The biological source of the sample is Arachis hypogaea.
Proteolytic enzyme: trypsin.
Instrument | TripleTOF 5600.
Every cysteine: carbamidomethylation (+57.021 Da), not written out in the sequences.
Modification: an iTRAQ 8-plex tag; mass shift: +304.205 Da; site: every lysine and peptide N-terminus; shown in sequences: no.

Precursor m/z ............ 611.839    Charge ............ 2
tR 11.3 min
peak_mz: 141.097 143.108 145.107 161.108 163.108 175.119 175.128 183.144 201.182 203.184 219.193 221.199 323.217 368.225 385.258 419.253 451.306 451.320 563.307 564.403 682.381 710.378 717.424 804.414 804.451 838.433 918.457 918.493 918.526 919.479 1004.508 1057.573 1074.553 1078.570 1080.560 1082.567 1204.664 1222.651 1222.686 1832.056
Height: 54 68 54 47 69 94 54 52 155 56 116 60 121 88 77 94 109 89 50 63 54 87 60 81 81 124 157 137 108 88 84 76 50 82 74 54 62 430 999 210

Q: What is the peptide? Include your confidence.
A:
#1 NSGFQPLR (98%)

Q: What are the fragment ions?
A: 175.119 is y1+, 385.258 is y3+, 419.253 is b1+, 563.307 is b3+, 710.378 is b4+, 838.433 is b5+, 368.225 is y3-NH3+, 918.457 is b6-NH3+, 682.381 is a4+, 1222.686 is precursor+

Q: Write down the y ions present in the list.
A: y1 and y3.

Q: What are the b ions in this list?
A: b1, b3, b4 and b5.

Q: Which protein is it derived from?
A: N-acyl-aliphatic-L-amino acid amidohydrolase (Ahy_A04g018980, A0A445DF26), residues 157 to 164; it is shared, with other genes numbering 1.

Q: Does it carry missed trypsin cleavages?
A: Count: 0.